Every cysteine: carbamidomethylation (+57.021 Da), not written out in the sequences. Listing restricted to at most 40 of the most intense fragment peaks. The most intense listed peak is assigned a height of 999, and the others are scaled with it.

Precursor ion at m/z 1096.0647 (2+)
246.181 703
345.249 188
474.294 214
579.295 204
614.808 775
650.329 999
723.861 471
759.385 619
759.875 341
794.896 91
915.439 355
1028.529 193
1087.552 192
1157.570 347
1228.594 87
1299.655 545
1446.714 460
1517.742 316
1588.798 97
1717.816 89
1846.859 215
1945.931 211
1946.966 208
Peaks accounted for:
* 246.181 = y2 +VK
* 345.249 = y3 +V
* 474.294 = y4 +E
* 915.439 = b7
* 1028.529 = b8 +L
* 1157.570 = b9 +E
* 579.295 = b9++
* 1228.594 = b10 +A
* 614.808 = b10++
* 1299.655 = b11 +A
* 650.329 = b11++
* 1446.714 = b12 +F
* 723.861 = b12++
* 1517.742 = b13 +A
* 759.385 = b13++
* 1588.798 = b14 +A
* 794.896 = b14++
* 1717.816 = b15 +E
* 1846.859 = b16 +E
* 1945.931 = b17 +V
* 1946.966 = y17-NH3
* 1087.552 = p-NH3++
Shortlist:
- RAECWIVLEAAFAAEEVVK (0.99)
Molecular formula: C99H155N25O29S | Theoretical neutral mass: 2190.1143 Da | Precursor mass error: +0.2 ppm | Matched intensity: 96% | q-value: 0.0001 | From protein: 30S ribosomal protein S1 (rpsA, Q88M03) | Observed mass: 2190.115 Da | Order taken from the database: R1-V7, V18-K19

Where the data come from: Sample origin: Pseudomonas putida KT2440. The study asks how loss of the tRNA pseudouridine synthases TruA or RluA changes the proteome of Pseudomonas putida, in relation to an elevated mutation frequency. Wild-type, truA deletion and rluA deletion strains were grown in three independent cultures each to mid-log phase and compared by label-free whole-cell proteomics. Sample conditions: strain: PaW85 (KT2440 isogenic); material: whole cells; genotype: truA deletion; medium: M9 glucose + casamino acids; time: mid-log phase. Digestion protease: trypsin. The data come from LTQ Orbitrap XL.